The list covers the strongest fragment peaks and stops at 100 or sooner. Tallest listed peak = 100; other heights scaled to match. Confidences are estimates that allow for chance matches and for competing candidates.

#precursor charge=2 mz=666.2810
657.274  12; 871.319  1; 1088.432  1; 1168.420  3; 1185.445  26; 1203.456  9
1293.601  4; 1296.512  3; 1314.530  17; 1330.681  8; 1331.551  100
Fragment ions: 871.319 b7; 1185.445 b10 +QAD; 1168.420 b10-NH3; 657.274 precursor-H2O^2+; 1331.551 precursor
Sequence: NAEQFKDQADK + a calcium ion in place of two protons (+37.947 Da) (site open)
How sure: toss-up, 40%
Precursor neutral mass: 1330.547 Da

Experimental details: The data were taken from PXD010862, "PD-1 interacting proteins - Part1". organism=Mus musculus. The study identifies proteins interacting with the coinhibitory receptor PD-1 in primary mouse CD4+ effector T cells by affinity purification of endogenously Twin-Strep-tagged PD-1 followed by mass spectrometry. Cells from PD-1-OST knock-in mice and from wild-type control mice were left unstimulated or treated with pervanadate for 2, 5 or 15 min, in three independent biological replicates. Experimental condition: material: CD4+ effector T cells; extract: Strep-Tactin affinity purification of PD-1 complexes. The protease here was trypsin. The instrument was Orbitrap Fusion Lumos. Where isotope peaks gave a fragment's charge, it was converted to its singly charged m/z.